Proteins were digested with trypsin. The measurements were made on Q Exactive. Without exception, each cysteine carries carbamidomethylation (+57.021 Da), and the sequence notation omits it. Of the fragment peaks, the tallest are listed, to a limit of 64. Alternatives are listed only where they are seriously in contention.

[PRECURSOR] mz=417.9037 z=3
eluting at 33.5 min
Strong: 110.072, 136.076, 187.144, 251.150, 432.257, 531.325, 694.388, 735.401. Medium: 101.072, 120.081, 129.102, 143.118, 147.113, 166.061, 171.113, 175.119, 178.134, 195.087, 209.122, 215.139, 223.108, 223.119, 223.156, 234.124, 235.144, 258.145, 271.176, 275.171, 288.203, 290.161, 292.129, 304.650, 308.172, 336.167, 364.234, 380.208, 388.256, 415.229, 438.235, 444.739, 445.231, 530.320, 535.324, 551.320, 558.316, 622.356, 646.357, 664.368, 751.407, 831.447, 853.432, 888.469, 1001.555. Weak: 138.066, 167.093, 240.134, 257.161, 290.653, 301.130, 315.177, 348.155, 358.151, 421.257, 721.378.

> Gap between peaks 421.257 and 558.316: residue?
For a gap of 137.059, the match is histidine (H), with residue mass 137.059.

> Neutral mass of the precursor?
The m/z less the proton mass (1.00728), all multiplied by 3, is 1250.689 Da.

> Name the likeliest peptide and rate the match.
LHLGHYVGSIR (confidence 0.99)

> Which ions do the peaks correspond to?
110.072: immonium H
136.076: immonium Y
143.118: int. LG-CO
167.093: int. GH-CO
171.113: int. LG
175.119: y1
195.087: int. GH
223.156: a2
240.134: int. GSI-H2O
251.150: b2
257.161: y5-H2O^2
258.145: int. GSI
271.176: y2-NH3
288.203: y2
301.130: int. HY
308.172: int. HLG
358.151: int. GHY
364.234: b3
380.208: y10^3
415.229: y4-NH3
421.257: b4
432.257: y4
444.739: y8^2
445.231: int. HLGH
530.320: a5
531.325: y5
558.316: b5
694.388: y6
721.378: b6
831.447: y7
888.469: y8
1001.555: y9